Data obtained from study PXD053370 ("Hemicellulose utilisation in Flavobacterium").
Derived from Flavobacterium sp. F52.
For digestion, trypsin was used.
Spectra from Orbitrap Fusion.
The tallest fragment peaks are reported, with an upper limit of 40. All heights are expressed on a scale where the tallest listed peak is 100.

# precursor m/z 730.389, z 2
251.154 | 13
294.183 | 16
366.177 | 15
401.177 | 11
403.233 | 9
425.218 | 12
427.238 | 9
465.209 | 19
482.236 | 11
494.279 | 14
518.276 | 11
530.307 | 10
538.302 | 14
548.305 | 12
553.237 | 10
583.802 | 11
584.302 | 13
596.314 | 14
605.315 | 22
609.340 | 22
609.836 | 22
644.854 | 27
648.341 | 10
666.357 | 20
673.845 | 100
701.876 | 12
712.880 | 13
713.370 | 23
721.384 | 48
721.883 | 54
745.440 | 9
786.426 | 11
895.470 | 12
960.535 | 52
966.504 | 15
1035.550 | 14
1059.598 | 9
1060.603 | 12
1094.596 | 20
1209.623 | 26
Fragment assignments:
251.154 → b2
294.183 → y2
366.177 → b3
425.218 → y3
494.279 → b4
518.276 → b9²⁺
538.302 → y4
583.802 → b10²⁺
584.302 → b10²⁺+i
596.314 → y10-H2O²⁺
605.315 → y10²⁺
648.341 → b6-H2O
666.357 → b6
673.845 → y11²⁺
721.384 → parent-H2O²⁺
721.883 → parent-NH3²⁺
895.470 → y7
966.504 → y8
1035.550 → b9
1094.596 → y9
1209.623 → y10
Leading candidate: IHDKATQQLMFK
Chance of being right: 99%
Other possibilities: none in contention
PTMs: none; Molecular formula: C65H106N18O18S; Backbone bonds with an ion: 9 of 11; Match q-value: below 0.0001; Protein: Aspartate--tRNA ligase (aspS, A0AAC9D0I2); Residues whose order the peaks leave open: F11-K12